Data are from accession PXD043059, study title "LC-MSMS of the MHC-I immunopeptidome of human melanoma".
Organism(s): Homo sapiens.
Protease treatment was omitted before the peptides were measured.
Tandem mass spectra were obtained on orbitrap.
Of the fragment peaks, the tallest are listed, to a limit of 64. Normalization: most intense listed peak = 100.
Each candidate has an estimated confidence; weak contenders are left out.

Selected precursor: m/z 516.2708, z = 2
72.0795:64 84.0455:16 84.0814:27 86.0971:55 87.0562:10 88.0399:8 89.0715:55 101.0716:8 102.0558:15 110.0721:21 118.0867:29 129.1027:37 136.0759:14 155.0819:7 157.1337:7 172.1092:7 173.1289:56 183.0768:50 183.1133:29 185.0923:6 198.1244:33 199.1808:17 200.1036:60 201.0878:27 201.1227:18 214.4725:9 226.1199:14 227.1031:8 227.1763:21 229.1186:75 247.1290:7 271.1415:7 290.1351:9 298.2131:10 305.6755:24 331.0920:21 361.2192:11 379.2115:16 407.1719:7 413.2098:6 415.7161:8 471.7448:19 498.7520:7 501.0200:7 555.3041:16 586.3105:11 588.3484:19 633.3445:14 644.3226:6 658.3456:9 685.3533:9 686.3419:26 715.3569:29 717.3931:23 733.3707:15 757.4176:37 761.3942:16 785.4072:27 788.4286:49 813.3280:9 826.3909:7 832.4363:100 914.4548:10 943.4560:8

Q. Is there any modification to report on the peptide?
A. None.

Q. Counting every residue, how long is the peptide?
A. It contains 9 residues.

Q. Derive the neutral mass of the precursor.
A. Taking the proton mass 1.00728 off the m/z and then multiplying by 2 gives 1030.527 Da.

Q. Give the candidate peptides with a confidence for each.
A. AQAQRMVEV (prob. 99%)

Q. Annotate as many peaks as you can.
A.
- 832.44: y7
- 229.12: y2-H2O
- 72.08: imm. V
- 200.10: b2
- 183.08: b2-NH3
- 757.42: a7
- 118.09: y1
- 785.41: b7
- 686.34: b6
- 471.74: y8-H2O^2+
- 555.30: b5
- 84.05: imm. E-H2O
- 761.39: y6
- 102.06: imm. E
- 633.34: y5
- 914.45: b8
- 658.35: a6
- 101.07: imm. Q
- 943.46: y8-NH3
- 271.14: b3
- 247.13: y2
- 172.11: a2

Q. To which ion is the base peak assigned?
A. m/z 832.4363 is y7: the last 7 residues (AQRMVEV), charge 1+.

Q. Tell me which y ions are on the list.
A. y1, y2, y5, y6 and y7.

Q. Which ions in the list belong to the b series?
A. b2, b3, b5, b6, b7 and b8.